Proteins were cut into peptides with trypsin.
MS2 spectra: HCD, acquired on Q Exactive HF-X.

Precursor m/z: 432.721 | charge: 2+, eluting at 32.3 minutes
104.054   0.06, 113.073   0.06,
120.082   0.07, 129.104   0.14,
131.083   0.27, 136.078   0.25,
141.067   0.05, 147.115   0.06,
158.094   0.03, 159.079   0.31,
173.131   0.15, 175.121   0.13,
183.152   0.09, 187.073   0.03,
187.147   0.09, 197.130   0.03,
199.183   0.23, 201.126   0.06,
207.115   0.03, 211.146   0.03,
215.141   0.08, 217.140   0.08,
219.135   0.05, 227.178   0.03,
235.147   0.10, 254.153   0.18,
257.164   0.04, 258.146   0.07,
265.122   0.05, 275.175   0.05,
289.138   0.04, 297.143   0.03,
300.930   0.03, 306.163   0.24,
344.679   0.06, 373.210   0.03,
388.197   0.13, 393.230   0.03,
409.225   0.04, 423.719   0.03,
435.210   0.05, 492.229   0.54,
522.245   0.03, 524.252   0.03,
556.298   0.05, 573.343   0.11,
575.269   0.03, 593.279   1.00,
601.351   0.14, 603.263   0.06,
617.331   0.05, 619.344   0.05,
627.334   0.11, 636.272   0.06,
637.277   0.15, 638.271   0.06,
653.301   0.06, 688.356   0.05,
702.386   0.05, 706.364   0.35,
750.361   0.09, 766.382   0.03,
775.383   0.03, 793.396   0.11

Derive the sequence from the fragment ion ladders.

The neutral mass is 863.427 Da for the 2+ precursor at m/z 432.721.

y series, C-terminal residue first, counted from water plus a proton (19.018):
y1 175.121: +156.103 = R
y2 306.163: +131.042 = M
y3 435.210: +129.047 = E
y4 492.229: +57.019 = G
y5 593.279: +101.050 = T
y6 706.364: +113.085 = L/I
y7 793.396: +87.032 = S
From the end of the y ladder to the whole peptide (MH+): 71.04 = A

The b series is read from the N-terminus and starts from a proton (1.007):
b2 159.079: +158.072 = a gap (could be A + S, or G + T, in either order)
b4 373.210: +214.131 = a gap (could be L/I + T, in either order)

ASLTGEMR, calculated mass 863.417 Da, is the peptide that was matched. The masses do not tell L from I, so that choice is not read from the ladders.

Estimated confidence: 0.99
Interpreted peaks: y(1) = 175.121 | y(2) = 306.163 | y(3) = 435.210 | y(4) = 492.229 | y(5) = 593.279 | y(5)(2+) = 297.143 | y(6) = 706.364 | y(7) = 793.396 | b(2) = 159.079 | b(4) = 373.210 | y(1)-NH3 = 158.094 | y(2)-NH3 = 289.138 | y(5)-H2O = 575.269 | y(6)-H2O = 688.356 | y(6)-H2O(2+) = 344.679 | y(7)-H2O = 775.383 | y(7)-H2O(2+) = 388.197 | b(2)-H2O = 141.067 | b(3)-H2O = 254.153 | a(2) = 131.083 | p-H2O(2+) = 423.719 | internal SL-CO = 173.131 | internal GE = 187.073 | internal LT-CO = 187.147 | internal LT-H2O = 197.130 | internal SL = 201.126 | internal LT = 215.141 | immonium M = 104.054